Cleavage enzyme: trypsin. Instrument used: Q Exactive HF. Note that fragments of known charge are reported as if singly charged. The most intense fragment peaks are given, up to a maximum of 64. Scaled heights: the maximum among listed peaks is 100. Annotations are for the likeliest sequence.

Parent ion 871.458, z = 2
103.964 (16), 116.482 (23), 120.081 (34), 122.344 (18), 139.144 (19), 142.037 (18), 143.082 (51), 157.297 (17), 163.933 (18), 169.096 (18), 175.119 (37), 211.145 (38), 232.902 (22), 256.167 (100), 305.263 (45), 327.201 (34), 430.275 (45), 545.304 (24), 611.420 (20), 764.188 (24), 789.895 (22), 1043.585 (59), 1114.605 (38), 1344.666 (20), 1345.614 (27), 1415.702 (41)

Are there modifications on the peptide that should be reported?
The answer is no.

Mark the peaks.
ion	m/z
b_2	143.08
y_1	175.12
b_3	256.17
b_4	327.20
y_4	430.28
y_5	545.30
y_10	1043.59
y_11	1114.61
y_13	1344.67
y_14	1415.70

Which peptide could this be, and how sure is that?
AALAADDAGSQLLDALAR
Confidence: 0.99

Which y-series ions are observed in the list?
y1, y4, y5, y10, y11, y13 and y14.

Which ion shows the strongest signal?
m/z 256.167: b_3, the first 3 residues (AAL), charge 1+.

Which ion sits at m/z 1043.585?
The ion y_10 gives the peak at m/z 1043.585; it corresponds to the last 10 residues (GSQLLDALAR), charge 1+.

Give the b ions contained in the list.
b2, b3 and b4.